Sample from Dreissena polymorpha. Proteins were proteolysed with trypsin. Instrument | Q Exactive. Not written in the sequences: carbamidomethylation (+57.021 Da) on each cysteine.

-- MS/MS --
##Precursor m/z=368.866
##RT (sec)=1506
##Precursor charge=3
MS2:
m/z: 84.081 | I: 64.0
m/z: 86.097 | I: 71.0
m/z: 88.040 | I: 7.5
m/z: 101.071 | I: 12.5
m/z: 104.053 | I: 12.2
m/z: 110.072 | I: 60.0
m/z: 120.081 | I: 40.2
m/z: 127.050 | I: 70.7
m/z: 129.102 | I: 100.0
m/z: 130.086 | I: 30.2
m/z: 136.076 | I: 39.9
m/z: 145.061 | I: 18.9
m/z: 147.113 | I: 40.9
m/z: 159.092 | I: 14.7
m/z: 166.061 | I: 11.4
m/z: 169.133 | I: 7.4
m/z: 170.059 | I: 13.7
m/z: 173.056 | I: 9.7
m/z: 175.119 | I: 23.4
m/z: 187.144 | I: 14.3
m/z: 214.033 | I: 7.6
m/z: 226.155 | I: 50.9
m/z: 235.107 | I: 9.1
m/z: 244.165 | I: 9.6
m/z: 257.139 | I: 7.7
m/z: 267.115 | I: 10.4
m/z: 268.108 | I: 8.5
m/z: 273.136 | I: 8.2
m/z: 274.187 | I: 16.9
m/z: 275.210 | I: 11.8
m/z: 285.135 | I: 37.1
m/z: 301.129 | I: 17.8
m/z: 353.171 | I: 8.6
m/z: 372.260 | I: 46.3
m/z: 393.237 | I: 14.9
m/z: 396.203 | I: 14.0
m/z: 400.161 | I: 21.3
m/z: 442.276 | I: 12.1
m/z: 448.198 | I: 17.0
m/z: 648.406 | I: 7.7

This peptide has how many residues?
Number of residues: 9.

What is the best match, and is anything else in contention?
GDFHYLPKK (prob. 0.99)

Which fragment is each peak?
Imm-K-NH3 = 84.081, Imm-L/I = 86.097, Imm-D = 88.040, Imm-H = 110.072, Imm-F = 120.081, y1-H2O = 129.102, y1-NH3 = 130.086, Imm-Y = 136.076, a2 = 145.061, y1 = 147.113, b2 = 173.056, y2 = 275.210, y3 = 372.260, y6++ = 393.237, int. DFH = 400.161, int. FHY = 448.198, y5 = 648.406

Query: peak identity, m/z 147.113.
At m/z 147.113: y1, corresponding to the last residue (K), charge 1+.